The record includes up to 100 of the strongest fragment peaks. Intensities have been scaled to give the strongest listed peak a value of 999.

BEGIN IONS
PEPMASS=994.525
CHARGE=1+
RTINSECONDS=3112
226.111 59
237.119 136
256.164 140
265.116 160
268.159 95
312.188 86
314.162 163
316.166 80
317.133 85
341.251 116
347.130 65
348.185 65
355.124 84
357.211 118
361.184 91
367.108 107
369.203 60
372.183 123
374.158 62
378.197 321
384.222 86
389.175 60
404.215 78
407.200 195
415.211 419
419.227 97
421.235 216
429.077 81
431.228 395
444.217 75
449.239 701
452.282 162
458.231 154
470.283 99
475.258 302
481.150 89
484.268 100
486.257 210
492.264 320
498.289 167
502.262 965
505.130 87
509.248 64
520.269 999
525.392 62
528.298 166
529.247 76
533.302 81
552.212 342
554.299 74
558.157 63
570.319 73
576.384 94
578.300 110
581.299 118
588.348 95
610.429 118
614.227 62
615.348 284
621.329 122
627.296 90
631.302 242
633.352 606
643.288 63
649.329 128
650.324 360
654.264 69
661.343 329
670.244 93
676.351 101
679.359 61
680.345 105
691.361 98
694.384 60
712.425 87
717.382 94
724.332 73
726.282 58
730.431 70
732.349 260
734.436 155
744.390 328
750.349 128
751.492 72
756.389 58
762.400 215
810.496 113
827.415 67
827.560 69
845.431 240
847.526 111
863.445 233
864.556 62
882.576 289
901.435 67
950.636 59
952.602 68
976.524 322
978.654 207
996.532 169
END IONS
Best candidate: TYLAALETL - good
Molecular formula: C46H75N9O15 | Bonds covered: 7 of 8 | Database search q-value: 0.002 | Protein: Aldehyde dehydrogenase, mitochondrial (ALDH2, P05091) | Precursor neutral mass: 993.518 Da | Order taken from the database: T1-Y2
Fragment assignments: 237.119 (a2) | 256.164 (LAA internal) | 265.116 (b2) | 348.185 (YLA internal) | 378.197 (b3) | 415.211 (ALET internal) | 419.227 (YLAA internal) | 421.235 (a4) | 431.228 (b4-H2O) | 449.239 (b4) | 475.258 (y4) | 502.262 (b5-H2O) | 520.269 (b5) | 528.298 (y5-H2O) | 615.348 (b6-H2O) | 633.352 (b6) | 712.425 (y7-H2O) | 730.431 (y7) | 744.390 (b7-H2O) | 762.400 (b7) | 845.431 (b8-H2O) | 863.445 (b8) | 976.524 (p-H2O)

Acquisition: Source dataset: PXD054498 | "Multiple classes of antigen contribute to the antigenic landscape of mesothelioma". The sample is from Homo sapiens. Sample details: material: pleural effusion cells; clinical group: epithelioid malignant pleural mesothelioma; extract: HLA class I peptides (W6/32 immunoprecipitation). The peptides were analyzed without enzymatic digestion. Note that the instrument was Bruker Daltonics timsTOF series.